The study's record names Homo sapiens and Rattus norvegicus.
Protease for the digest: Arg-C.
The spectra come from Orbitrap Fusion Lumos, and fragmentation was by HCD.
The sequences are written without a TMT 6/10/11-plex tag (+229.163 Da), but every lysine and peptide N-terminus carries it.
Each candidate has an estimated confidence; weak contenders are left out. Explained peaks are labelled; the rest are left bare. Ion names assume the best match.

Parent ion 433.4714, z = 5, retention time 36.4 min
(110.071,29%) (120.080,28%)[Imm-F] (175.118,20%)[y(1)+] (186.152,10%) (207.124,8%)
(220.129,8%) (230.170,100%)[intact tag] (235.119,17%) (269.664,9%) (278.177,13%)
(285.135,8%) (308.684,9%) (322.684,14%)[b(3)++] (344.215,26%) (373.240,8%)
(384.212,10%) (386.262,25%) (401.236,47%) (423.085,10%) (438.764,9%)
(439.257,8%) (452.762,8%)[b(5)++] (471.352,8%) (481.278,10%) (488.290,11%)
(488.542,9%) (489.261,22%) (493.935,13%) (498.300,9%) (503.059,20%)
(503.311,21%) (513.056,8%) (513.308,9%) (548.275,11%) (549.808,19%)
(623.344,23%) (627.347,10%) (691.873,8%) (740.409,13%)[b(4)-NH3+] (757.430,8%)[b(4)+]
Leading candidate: REELFIEQKKR
Confidence in the match: high
Modified residues: only the fixed ones
Molecular formula: C89[13C]12H170N23[15N]3O25
Monoisotopic mass: 2162.3144 Da
Backbone bonds with an ion: 4 of 10
Neutral mass: 2162.321 Da
Stretches of unproven order: R1-E3, I6-K10